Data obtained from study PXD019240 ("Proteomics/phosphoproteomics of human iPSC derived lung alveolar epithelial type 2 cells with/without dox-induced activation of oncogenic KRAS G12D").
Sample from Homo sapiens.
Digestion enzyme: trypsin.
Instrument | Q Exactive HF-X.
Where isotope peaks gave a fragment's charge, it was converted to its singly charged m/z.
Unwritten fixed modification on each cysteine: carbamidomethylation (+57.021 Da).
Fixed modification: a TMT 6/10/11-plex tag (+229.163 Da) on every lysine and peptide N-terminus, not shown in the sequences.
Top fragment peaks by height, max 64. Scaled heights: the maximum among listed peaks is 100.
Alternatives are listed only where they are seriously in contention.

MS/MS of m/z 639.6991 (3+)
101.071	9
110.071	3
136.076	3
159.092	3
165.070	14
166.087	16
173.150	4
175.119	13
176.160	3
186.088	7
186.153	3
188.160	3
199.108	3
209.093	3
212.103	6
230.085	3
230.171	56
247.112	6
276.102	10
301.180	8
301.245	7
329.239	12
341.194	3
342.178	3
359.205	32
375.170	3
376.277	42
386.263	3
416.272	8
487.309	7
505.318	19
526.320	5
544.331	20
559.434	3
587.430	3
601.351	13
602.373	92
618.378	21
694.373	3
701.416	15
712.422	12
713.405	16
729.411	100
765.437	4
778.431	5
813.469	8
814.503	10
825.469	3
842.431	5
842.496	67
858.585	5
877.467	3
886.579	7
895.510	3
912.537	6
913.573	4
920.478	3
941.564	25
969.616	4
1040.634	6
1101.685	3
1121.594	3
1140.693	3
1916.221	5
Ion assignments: 376.277 is y(1) +K | 505.318 is y(2) +E | 602.373 is y(3) +P | 877.467 is y(5) +M[+15.9949]Q | 329.239 is b(1) +V | 416.272 is b(2) +S | 544.331 is b(3) +Q | 601.351 is b(4) +G | 729.411 is b(5) +Q | 842.496 is b(6) +L | 941.564 is b(7) +V | 1040.634 is b(8) +V | 487.309 is y(2)-H2O | 712.422 is y(4)-H2O | 713.405 is y(4)-NH3 | 813.469 is y(5)-CH4SO | 912.537 is y(6)-CH4SO | 526.320 is b(3)-H2O | 825.469 is b(6)-NH3 | 301.245 is a(1) | 701.416 is a(5) | 814.503 is a(6) | 913.573 is a(7) | 186.088 is internal QG | 247.112 is internal VM[+15.9949] | 276.102 is internal M[+15.9949]Q | 375.170 is internal VM[+15.9949]Q | 101.071 is Q immonium | 230.171 is cleaved tag
Interpretation: VSQGQLVVM[+15.9949]QPEK [almost certain, 99%]
Modified residues: oxidation on M9 | Elemental formula: C78[13C]8H147N19[15N]2O25S | Calculated mass: 1916.0807 Da | Mass error: -2.7 ppm | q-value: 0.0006 | From protein: Protein disulfide-isomerase A4 (PDIA4, P13667) | Position in protein: 350-362